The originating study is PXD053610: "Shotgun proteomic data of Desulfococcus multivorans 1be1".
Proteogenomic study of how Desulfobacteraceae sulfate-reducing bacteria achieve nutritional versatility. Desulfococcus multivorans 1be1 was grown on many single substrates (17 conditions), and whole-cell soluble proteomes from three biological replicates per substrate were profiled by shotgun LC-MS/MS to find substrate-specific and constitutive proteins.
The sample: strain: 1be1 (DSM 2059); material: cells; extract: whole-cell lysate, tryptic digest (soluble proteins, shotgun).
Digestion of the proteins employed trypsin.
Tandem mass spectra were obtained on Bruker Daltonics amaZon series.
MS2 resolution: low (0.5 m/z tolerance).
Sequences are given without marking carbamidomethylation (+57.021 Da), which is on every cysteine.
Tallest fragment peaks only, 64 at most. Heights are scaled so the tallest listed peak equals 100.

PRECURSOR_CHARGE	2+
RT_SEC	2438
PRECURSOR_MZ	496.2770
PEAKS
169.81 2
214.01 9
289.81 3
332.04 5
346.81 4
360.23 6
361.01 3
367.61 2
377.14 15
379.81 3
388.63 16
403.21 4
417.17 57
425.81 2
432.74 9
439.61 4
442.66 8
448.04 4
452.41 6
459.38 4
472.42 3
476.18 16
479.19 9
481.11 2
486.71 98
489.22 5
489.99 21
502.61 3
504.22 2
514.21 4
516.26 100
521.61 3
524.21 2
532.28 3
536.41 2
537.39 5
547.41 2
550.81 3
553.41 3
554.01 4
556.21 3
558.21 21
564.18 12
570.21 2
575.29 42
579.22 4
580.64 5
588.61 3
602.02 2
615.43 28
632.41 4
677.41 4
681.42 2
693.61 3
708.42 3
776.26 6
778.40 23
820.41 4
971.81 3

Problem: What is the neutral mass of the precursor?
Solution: Applying (m/z − 1.00728) × 2 yields 990.539 Da.

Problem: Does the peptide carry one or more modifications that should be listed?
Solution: No, none.

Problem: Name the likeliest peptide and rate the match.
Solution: VNYVVGNAR
How sure: firm

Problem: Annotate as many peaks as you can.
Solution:
ion	m/z
b2	214.01
b3	377.14
y4	417.17
b4	476.18
y5	516.26
b5-NH3	558.21
b5	575.29
y6	615.43
b6	632.41
y7	778.40